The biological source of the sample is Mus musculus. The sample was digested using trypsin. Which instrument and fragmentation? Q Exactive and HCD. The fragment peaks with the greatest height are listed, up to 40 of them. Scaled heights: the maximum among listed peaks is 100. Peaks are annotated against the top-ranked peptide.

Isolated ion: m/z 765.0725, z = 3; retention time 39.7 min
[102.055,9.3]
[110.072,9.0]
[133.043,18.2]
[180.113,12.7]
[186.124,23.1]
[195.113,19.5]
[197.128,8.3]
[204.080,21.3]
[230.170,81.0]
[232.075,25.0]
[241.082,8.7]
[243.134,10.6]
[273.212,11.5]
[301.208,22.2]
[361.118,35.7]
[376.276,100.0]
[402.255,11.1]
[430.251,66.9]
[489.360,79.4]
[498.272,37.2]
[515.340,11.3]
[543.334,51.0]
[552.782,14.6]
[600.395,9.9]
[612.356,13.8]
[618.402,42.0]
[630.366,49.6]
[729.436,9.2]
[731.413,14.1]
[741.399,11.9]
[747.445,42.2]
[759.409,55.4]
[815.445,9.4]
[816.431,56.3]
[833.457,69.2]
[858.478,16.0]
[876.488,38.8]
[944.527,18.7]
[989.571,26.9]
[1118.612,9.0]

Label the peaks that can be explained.
376.276 is y1, 489.360 is y2, 618.402 is y3, 747.445 is y4, 876.488 is y5, 989.571 is y6, 1118.612 is y7, 944.527 is b7, 552.782 is b8²⁺, 600.395 is y3-H2O, 729.436 is y4-H2O, 858.478 is y5-H2O, 361.118 is int C[Carbamidomethyl]AE, 102.055 is imm E, 133.043 is imm C(cam), 230.170 is cleaved tag

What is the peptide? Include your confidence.
AELSEGK[TMT6plex]C[Carbamidomethyl]AELEEELK[TMT6plex]
Assignment confidence: very strong, 99%

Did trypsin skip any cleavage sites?
1 (after K7).

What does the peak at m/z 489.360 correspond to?
Peak at m/z 489.360, assigned y2: the last 2 residues (LK), charge 1+.

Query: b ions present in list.
b7 and b8.

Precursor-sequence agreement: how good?
theoretical_mz=765.0714; error=+1.4 ppm.